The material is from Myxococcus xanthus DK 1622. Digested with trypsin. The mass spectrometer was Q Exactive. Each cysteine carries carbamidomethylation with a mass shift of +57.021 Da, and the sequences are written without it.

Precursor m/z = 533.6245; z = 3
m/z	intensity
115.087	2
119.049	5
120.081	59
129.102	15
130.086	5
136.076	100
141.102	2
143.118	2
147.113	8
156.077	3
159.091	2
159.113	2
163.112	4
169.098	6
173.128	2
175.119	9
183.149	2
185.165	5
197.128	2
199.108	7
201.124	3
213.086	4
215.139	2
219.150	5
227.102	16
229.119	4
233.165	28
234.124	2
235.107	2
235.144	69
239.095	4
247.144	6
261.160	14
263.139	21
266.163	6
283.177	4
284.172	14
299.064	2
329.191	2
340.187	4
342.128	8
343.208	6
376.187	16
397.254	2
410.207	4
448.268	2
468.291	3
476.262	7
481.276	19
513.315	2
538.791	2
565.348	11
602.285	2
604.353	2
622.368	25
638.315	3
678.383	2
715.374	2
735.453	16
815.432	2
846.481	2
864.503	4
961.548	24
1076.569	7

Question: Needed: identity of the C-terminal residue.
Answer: Lysine (K)

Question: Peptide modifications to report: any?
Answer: Modifications to report: none.

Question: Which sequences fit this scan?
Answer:
1. YVFLDPELGPALHK | 0.99

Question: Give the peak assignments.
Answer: immonium F 120.081; y1-H2O 129.102; y1-NH3 130.086; immonium Y 136.076; internal PA-CO 141.102; y1 147.113; internal PA 169.098; internal PE-CO 199.108; internal LD-CO 201.124; internal DP 213.086; internal VF-CO 219.150; internal PE 227.102; internal LD 229.119; internal FL-CO 233.165; a2 235.144; internal VF 247.144; internal FL 261.160; b2 263.139; y2-H2O 266.163; y5(2+) 283.177; y2 284.172; internal PEL 340.187; internal DPE 342.128; internal FLD 376.187; y3 397.254; b3 410.207; y4 468.291; y9(2+) 481.276; y10(2+) 538.791; y5 565.348; y6 622.368; b5 638.315; y7 735.453; y8-H2O 846.481; y8 864.503; y9 961.548; y10 1076.569

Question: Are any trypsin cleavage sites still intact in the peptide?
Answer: Zero.

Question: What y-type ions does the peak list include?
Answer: y1, y2, y3, y4, y5, y6, y7, y8, y9 and y10.